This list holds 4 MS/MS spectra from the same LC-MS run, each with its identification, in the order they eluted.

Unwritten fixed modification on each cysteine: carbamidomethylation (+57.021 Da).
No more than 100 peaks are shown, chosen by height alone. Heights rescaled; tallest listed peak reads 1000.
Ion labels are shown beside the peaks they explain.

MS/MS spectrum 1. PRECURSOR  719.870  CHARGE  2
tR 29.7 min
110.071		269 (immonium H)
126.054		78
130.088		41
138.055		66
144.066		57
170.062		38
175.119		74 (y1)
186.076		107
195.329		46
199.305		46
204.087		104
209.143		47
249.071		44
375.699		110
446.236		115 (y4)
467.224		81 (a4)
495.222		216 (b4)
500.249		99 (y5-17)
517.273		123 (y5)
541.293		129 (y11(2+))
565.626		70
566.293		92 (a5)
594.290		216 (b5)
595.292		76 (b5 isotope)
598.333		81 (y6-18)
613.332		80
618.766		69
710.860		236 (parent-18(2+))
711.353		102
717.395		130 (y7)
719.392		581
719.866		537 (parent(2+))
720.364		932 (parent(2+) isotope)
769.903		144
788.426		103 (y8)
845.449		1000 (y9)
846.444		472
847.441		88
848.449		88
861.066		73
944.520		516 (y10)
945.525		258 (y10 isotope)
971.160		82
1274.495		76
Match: EDLHVGATVAPSSR
ID confidence: very strong
Lower-ranked matches: none close

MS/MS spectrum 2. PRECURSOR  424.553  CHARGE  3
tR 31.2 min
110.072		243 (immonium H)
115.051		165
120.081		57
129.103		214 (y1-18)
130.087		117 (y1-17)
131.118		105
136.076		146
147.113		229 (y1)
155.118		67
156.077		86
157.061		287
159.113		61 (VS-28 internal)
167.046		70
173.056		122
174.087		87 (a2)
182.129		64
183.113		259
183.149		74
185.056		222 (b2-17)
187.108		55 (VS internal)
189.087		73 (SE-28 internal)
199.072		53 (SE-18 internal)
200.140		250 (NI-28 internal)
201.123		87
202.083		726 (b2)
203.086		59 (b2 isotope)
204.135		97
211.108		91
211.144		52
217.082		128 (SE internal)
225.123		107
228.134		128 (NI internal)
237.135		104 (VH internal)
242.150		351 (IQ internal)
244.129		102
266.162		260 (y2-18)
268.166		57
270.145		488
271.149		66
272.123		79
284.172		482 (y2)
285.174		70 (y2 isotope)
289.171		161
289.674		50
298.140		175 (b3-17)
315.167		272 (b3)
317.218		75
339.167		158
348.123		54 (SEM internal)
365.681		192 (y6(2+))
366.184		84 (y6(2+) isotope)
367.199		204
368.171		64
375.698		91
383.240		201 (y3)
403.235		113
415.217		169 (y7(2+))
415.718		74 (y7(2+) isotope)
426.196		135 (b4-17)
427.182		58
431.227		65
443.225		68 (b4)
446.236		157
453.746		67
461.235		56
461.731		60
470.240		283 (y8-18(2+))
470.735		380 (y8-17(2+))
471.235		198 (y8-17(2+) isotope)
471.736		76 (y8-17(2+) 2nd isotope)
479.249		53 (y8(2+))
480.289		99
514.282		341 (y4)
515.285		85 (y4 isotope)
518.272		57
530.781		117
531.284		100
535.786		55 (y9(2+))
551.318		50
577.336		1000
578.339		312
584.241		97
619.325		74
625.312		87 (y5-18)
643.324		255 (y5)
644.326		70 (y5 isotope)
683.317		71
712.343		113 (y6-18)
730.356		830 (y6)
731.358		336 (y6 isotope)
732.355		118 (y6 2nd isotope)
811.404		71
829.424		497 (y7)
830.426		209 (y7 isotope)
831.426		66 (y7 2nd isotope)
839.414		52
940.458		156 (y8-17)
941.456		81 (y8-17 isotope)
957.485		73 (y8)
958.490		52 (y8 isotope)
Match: SNIQVSEMVHK
ID confidence: very strong
Lower-ranked matches: none close

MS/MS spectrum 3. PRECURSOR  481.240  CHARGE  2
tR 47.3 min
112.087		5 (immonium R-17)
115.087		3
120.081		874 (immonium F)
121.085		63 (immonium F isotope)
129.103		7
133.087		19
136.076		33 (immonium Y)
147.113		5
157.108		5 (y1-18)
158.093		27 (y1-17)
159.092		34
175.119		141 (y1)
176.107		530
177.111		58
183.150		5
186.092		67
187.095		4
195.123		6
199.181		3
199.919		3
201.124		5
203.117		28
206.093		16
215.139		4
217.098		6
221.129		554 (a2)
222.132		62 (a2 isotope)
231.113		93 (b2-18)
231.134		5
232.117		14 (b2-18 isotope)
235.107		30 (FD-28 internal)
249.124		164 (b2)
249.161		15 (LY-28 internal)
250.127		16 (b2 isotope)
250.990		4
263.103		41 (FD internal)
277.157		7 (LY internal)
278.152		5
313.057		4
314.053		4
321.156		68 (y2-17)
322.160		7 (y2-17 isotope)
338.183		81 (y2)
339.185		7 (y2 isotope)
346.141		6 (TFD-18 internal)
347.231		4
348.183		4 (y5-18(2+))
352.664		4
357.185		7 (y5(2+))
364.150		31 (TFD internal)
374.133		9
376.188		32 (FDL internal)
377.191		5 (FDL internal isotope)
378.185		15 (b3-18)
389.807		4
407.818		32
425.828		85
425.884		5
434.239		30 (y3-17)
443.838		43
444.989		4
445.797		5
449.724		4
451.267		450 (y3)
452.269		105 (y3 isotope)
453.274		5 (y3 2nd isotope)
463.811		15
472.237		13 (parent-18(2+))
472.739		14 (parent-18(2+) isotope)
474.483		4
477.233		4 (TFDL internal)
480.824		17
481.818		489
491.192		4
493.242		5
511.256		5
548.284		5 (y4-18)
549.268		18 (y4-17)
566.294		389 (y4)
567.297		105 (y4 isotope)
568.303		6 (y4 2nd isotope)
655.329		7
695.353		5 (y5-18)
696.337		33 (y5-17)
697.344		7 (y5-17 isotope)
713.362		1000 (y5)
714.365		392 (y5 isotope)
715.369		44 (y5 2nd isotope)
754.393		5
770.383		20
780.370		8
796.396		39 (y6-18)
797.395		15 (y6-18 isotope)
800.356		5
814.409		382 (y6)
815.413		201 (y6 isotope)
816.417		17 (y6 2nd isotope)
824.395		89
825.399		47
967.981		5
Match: FTFDLYR
ID confidence: strong
Lower-ranked matches: none close

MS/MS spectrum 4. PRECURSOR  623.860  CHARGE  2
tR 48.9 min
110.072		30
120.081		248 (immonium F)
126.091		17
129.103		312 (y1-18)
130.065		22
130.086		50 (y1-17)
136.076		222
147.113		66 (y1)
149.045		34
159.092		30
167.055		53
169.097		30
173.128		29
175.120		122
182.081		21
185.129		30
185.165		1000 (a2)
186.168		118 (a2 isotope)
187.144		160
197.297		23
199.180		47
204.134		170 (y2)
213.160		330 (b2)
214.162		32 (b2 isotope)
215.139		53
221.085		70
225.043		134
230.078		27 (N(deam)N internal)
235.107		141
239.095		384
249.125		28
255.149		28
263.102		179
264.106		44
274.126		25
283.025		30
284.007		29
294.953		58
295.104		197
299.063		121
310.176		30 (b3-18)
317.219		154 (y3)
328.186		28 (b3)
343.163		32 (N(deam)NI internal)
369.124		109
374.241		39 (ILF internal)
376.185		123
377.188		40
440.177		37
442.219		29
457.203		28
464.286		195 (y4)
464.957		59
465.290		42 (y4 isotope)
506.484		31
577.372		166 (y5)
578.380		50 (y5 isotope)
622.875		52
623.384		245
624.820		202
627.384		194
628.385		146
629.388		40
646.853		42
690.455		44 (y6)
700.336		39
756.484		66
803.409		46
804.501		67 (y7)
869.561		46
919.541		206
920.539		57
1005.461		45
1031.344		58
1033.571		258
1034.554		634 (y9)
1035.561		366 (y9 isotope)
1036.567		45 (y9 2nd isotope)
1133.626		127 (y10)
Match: IVDN(deam)NILFLGK
ID confidence: very strong
Lower-ranked matches: none close

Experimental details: Biological source: Homo sapiens. The peptide ions were fragmented by HCD.